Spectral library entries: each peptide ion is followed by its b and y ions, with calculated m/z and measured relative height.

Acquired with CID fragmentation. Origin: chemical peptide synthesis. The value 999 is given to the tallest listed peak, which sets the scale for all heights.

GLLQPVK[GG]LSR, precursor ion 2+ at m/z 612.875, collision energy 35
262.151 40 y2+
284.197 120 b3+
375.235 60 y3+
407.251 60 y6++
412.255 90 b4+
471.280 100 y7++
509.308 10 b5+
527.822 150 y8++
584.364 100 y9++
617.373 10 y4+
716.441 20 y5+
813.494 999 y6+
850.515 40 b7+
941.553 120 y7+
963.599 40 b8+
1050.631 10 b9+

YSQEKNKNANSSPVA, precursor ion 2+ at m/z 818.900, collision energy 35
286.176 330 y3+
373.208 100 y4+
379.161 50 b3+
460.240 30 y5+
508.204 150 b4+
565.302 30 y11++
574.283 100 y6+
589.283 30 b10++
629.823 40 y12++
632.799 90 b11++
636.299 110 b5+
645.320 90 y7+
676.315 280 b12++
693.852 40 y13++
724.842 100 b13++
737.368 90 y14++
750.342 140 b6+
759.363 90 y8+
774.376 959 b14++
878.437 140 b7+
887.458 100 y9+
992.480 140 b8+
1001.501 260 y10+
1063.517 290 b9+
1129.596 270 y11+
1177.560 290 b10+
1258.639 70 y12+
1264.592 190 b11+
1351.624 999 b12+
1386.697 10 y13+

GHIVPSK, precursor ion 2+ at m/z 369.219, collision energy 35
147.113 80 y1+
195.088 969 b2+
234.145 40 y2+
308.172 480 b3+
331.198 500 y3+
340.708 180 y6++
407.240 280 b4+
430.266 500 y4+
504.293 30 b5+
543.350 999 y5+
591.325 100 b6+

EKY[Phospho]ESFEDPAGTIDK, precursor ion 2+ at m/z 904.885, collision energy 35
375.224 20 y3+
476.271 30 y4+
501.174 20 b3+
533.293 50 y5+
603.224 10 b9++
604.330 70 y6+
630.217 20 b4+
701.383 999 y7+
717.777 20 b12++
774.319 10 b13++
776.316 10 y13++
816.410 200 y8+
831.832 60 b14++
840.364 160 y14++
864.318 110 b6+
945.452 70 y9+
993.360 30 b7+
1092.521 90 y10+
1108.387 160 b8+
1179.553 70 y11+
1276.477 10 b10+
1308.595 30 y12+
1551.625 50 y13+
1662.657 50 b14+

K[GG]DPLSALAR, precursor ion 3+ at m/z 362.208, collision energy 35
175.119 230 y1+
180.124 80 y3++
215.642 200 y4++
228.116 70 b3++
246.156 529 y2+
259.158 679 y5++
284.658 390 b4++
315.700 40 y6++
328.174 310 b5++
358.172 60 b2+
359.240 60 y3+
420.235 340 b7++
430.277 470 y4+
455.225 190 b3+
517.309 999 y5+
568.309 430 b4+
630.393 10 y6+
655.341 120 b5+
726.378 130 b6+
727.446 50 y7+